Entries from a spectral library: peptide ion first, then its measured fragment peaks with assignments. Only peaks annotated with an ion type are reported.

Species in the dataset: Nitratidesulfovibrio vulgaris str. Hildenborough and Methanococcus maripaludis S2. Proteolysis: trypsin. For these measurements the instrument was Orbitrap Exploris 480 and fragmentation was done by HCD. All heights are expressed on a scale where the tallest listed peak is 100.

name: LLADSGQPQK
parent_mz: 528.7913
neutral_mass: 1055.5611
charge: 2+
m_z: [101.07, 129.10, 130.09, 147.11, 157.13, 159.08, 185.13, 187.07, 199.18, 226.12, 227.18, 275.17, 300.16, 354.22, 372.23, 483.26, 500.27, 557.31, 644.34, 759.37, 812.39, 813.40, 830.40, 943.49]
y: [2, 22, 4, 8, 3, 2, 6, 2, 72, 8, 31, 4, 3, 3, 55, 2, 2, 8, 22, 28, 4, 4, 100, 18]
ann: ["Imm-Q", "y1-H2O", "y1-NH3", "y1", "internal LA-CO", "internal AD-CO", "internal LA", "internal AD", "a2", "internal QP", "b2", "y2", "internal LAD", "y3-H2O", "y3", "y4-NH3", "b5", "y5", "y6", "y7", "y8-H2O", "y8-H2O+i", "y8", "y9"]
How sure: secure

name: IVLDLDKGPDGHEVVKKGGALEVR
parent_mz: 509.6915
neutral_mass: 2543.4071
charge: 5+
m_z: [102.06, 110.07, 175.12, 185.17, 213.16, 274.19, 415.25, 493.62, 516.31, 564.31, 578.37, 583.33, 626.02, 642.89, 664.36, 701.40, 702.06, 702.40, 739.93, 740.40, 778.10, 778.44, 829.50, 845.97, 874.49]
y: [10, 11, 15, 100, 35, 41, 15, 28, 10, 9, 16, 30, 23, 19, 29, 37, 28, 45, 10, 73, 13, 25, 14, 12, 25]
ann: ["Imm-E", "Imm-H", "y1", "a2", "b2", "y2", "y8^2", "y14^3", "y4", "y16^3", "y11^2", "y17^3", "y18^3", "y12^2", "y19^3", "y7", "y20^3", "y20^3+i", "y14^2", "y21^3", "y22^3", "y22^3+i", "y8", "y16^2", "y17^2"]
How sure: secure

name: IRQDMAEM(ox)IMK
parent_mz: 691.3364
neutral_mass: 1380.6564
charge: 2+
m_z: [104.05, 129.10, 130.09, 147.11, 253.17, 260.15, 278.15, 391.24, 422.70, 496.22, 513.28, 538.27, 552.77, 616.32, 644.32, 659.34, 682.34, 682.84, 715.36, 816.41, 844.40, 869.39, 927.44, 991.44, 1040.52, 1048.49, 1076.53, 1104.52, 1112.48, 1171.56, 1235.57]
y: [6, 14, 5, 13, 3, 2, 15, 3, 4, 14, 7, 3, 2, 2, 4, 100, 5, 5, 6, 2, 14, 3, 9, 18, 10, 2, 8, 12, 2, 7, 7]
ann: ["Imm-M", "y1-H2O", "y1-NH3", "y1", "b2-NH3", "y2-H2O", "y2", "y3", "b7^2", "b8^2", "b4", "y4", "b9^2", "a5", "b5", "precursor-CH4SO^2", "precursor-H2O^2", "precursor-H2O^2+i", "b6", "a7", "b7", "y7", "b8-CH4SO", "b8", "b9-CH4SO", "y9-CH4SO", "a9", "b9", "y9", "b10-CH4SO", "b10"]
How sure: secure

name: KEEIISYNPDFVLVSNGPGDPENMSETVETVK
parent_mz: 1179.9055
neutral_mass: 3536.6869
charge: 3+
m_z: [120.08, 129.10, 147.11, 213.09, 270.11, 327.13, 347.23, 360.16, 476.27, 500.28, 572.31, 575.34, 595.29, 613.36, 668.83, 669.33, 671.38, 676.39, 682.33, 700.38, 718.36, 774.90, 775.40, 805.43, 816.88, 817.38, 845.39, 863.46, 892.46, 953.48, 977.50, 1023.51, 1137.56, 1174.23, 1189.58, 1336.66, 1337.65, 1363.65, 1435.72, 1548.80, 1632.74, 1633.74, 1647.88, 1890.85]
y: [19, 18, 11, 10, 12, 22, 16, 9, 27, 15, 11, 7, 11, 35, 18, 21, 10, 17, 29, 9, 22, 8, 9, 10, 43, 48, 40, 20, 29, 11, 42, 12, 18, 14, 19, 18, 18, 100, 31, 14, 15, 16, 11, 8]
ann: ["Imm-F", "y1-H2O", "y1", "internal PD", "internal PGD", "internal NPD", "y3", "internal PDF", "y4", "b4", "internal PDFVL", "y5", "b10^2", "b5", "b11^2", "b11^2+i", "internal PDFVLV", "y6", "y12^2", "b6", "b12^2", "b13^2", "b13^2+i", "y7", "y15^2", "y15^2+i", "y16^2", "b7", "y8", "b17^2", "b8", "y9", "y10", "precursor-NH3^3", "b10", "b11", "b11+i", "y12", "b12", "b13", "y15", "y15+i", "b14", "y18"]
How sure: secure

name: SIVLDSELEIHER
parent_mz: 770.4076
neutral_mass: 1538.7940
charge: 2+
m_z: [110.07, 173.13, 175.12, 185.17, 201.12, 213.16, 229.12, 282.18, 300.19, 304.16, 316.15, 328.19, 413.28, 415.22, 424.19, 441.22, 445.19, 506.76, 528.31, 554.31, 564.27, 611.81, 620.82, 661.34, 670.35, 683.35, 726.36, 744.38, 761.40, 796.43, 857.46, 907.46, 925.48, 986.50, 994.50, 1012.51, 1109.53, 1110.52, 1127.54, 1222.60, 1240.62, 1339.69]
y: [2, 57, 9, 12, 78, 8, 3, 2, 54, 7, 3, 11, 4, 2, 2, 21, 3, 5, 3, 19, 9, 3, 18, 4, 25, 24, 3, 2, 5, 30, 2, 2, 18, 2, 3, 55, 6, 4, 100, 5, 78, 34]
ann: ["Imm-H", "a2", "y1", "internal IV-CO", "b2", "internal IV", "internal LD", "b3-H2O", "b3", "y2", "internal LDS", "internal VLD", "b4", "internal VLDS", "y3-NH3", "y3", "internal LDSE", "y8^2", "b5", "y4", "y9^2", "y10-H2O^2", "y10^2", "y11-H2O^2", "y11^2", "y5", "b7-H2O", "b7", "precursor-H2O^2", "y6", "b8", "y7-H2O", "y7", "b9", "y8-H2O", "y8", "y9-H2O", "y9-NH3", "y9", "y10-H2O", "y10", "y11"]
How sure: secure